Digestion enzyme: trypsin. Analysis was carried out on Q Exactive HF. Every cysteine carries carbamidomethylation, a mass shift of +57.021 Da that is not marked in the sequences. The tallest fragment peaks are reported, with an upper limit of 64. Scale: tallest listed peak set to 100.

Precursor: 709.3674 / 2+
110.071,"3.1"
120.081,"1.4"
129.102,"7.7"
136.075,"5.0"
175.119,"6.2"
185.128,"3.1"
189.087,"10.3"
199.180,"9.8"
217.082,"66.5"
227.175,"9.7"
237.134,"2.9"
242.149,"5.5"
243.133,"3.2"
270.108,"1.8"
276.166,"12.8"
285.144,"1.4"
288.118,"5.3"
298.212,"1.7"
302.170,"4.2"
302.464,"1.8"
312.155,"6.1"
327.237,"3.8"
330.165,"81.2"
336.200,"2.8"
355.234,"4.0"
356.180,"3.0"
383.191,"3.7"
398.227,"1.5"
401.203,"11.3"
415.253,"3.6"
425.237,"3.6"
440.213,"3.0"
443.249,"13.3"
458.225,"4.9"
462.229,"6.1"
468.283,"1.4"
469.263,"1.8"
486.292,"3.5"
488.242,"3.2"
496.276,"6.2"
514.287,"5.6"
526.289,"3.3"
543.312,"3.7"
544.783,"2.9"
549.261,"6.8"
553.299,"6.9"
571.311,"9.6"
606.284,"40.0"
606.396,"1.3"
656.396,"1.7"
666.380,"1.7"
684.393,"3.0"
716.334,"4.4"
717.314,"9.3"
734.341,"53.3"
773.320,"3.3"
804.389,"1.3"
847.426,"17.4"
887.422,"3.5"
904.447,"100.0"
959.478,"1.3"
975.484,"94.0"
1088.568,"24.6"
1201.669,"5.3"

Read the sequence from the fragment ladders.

Since the precursor at m/z 709.3674 has charge 2+, its neutral mass is 1416.720 Da.

The y series is read from the C-terminus and starts from water plus a proton (19.018):
y1 175.119: +156.101 = R
y2 276.166: +101.047 = T
y? 462.229: +186.063 = a mass that would fit W, or A + D, or E + G
y? 549.261: +87.032 = S
y? 606.284: +57.023 = G
y? 734.341: +128.057 = Q
y? 847.426: +113.085 = L/I
y? 904.447: +57.021 = G
y? 975.484: +71.037 = A
y? 1088.568: +113.084 = L/I
Whole peptide (MH+) minus the last y ion: 329.16 = an unread stretch

b series from the N-terminal end, starting value H+ (1.007):
b2 217.082: +216.075 = a mass that would fit D + T, or E + S
b3 330.165: +113.083 = L/I
b4 443.249: +113.084 = L/I
b5 514.287: +71.038 = A
b6 571.311: +57.024 = G
b7 684.393: +113.082 = L/I

These singly charged ions give only part of the sequence: <gap 216.075>LLAGLQGS<gap 186.063>TR. Read L as L or I.

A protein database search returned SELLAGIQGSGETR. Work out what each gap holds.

SE weighs 216.075, for the gap of 216.075.
GE weighs 186.064, for the gap of 186.063.
Calculated mass 1416.721 Da; observed 1416.720 Da.

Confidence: 99%
What each peak is:
ion	m/z
y1	175.12
y2	276.17
y4	462.23
y5	549.26
y6	606.28
y7	734.34
y8	847.43
y9	904.45
y10	975.48
y10^2	488.24
y11	1088.57
y11^2	544.78
b2	217.08
b3	330.17
b4	443.25
b5	514.29
b6	571.31
b7	684.39
y7-H2O	716.33
y7-NH3	717.31
y9-NH3	887.42
b3-H2O	312.16
b4-H2O	425.24
b5-H2O	496.28
b6-H2O	553.30
b7-H2O	666.38
a2	189.09
a3	302.17
a4	415.25
a5	486.29
a6	543.31
a7	656.40
int. LA	185.13
int. LL-CO	199.18
int. LL	227.18
int. IQ	242.15
int. EL	243.13
int. GET-H2O	270.11
int. GET	288.12
int. LLA	298.21
int. LLAG	355.23